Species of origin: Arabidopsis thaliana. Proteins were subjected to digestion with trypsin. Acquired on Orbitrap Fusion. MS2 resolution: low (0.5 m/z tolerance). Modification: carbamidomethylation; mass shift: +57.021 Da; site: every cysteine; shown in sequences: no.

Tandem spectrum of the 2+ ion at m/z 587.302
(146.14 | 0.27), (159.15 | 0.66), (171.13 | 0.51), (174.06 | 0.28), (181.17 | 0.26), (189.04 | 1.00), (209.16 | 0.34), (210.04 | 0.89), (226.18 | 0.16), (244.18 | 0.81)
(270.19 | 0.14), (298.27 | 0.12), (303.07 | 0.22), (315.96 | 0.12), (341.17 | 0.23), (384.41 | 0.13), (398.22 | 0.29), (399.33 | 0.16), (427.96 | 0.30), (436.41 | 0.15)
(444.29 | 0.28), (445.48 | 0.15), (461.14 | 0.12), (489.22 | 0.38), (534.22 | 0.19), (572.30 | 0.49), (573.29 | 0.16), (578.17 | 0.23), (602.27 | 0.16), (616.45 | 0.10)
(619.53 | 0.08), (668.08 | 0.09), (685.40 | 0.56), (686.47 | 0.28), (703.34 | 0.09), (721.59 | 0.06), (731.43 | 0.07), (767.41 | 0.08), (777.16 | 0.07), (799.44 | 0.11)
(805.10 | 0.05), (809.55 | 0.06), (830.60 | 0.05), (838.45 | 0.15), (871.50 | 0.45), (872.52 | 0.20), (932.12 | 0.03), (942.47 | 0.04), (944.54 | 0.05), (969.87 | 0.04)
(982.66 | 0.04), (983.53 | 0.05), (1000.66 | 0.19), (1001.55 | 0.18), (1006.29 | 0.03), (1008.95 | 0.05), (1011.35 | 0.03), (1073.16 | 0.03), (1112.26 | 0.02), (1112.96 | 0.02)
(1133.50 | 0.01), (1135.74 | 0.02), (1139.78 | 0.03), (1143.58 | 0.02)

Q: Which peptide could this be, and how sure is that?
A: [+42.0106]-MEWIQSLPK
Estimated confidence: secure

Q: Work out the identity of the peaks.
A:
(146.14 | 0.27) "a(1)", (159.15 | 0.66) "imm. W", (171.13 | 0.51) "?", (174.06 | 0.28) "b(1)", (181.17 | 0.26) "?", (189.04 | 1.00) "?", (209.16 | 0.34) "?", (210.04 | 0.89) "?", (226.18 | 0.16) "y(2)-H2O", (244.18 | 0.81) "y(2)"
(270.19 | 0.14) "?", (298.27 | 0.12) "?", (303.07 | 0.22) "b(2)", (315.96 | 0.12) "?", (341.17 | 0.23) "?", (384.41 | 0.13) "?", (398.22 | 0.29) "?", (399.33 | 0.16) "?", (427.96 | 0.30) "?", (436.41 | 0.15) "y(7) 2+"
(444.29 | 0.28) "y(4)", (445.48 | 0.15) "?", (461.14 | 0.12) "a(3)", (489.22 | 0.38) "b(3)", (534.22 | 0.19) "?", (572.30 | 0.49) "y(5)", (573.29 | 0.16) "y(5) isotope", (578.17 | 0.23) "precursor-H2O 2+", (602.27 | 0.16) "b(4)", (616.45 | 0.10) "?"
(619.53 | 0.08) "?", (668.08 | 0.09) "?", (685.40 | 0.56) "y(6)", (686.47 | 0.28) "y(6) isotope", (703.34 | 0.09) "?", (721.59 | 0.06) "?", (731.43 | 0.07) "?", (767.41 | 0.08) "?", (777.16 | 0.07) "?", (799.44 | 0.11) "b(6)-H2O"
(805.10 | 0.05) "?", (809.55 | 0.06) "?", (830.60 | 0.05) "?", (838.45 | 0.15) "?", (871.50 | 0.45) "y(7)", (872.52 | 0.20) "y(7) isotope", (932.12 | 0.03) "?", (942.47 | 0.04) "?", (944.54 | 0.05) "?", (969.87 | 0.04) "?"
(982.66 | 0.04) "y(8)-H2O", (983.53 | 0.05) "y(8)-NH3", (1000.66 | 0.19) "y(8)", (1001.55 | 0.18) "?", (1006.29 | 0.03) "?", (1008.95 | 0.05) "?", (1011.35 | 0.03) "?", (1073.16 | 0.03) "?", (1112.26 | 0.02) "?", (1112.96 | 0.02) "?"
(1133.50 | 0.01) "?", (1135.74 | 0.02) "?", (1139.78 | 0.03) "?", (1143.58 | 0.02) "?"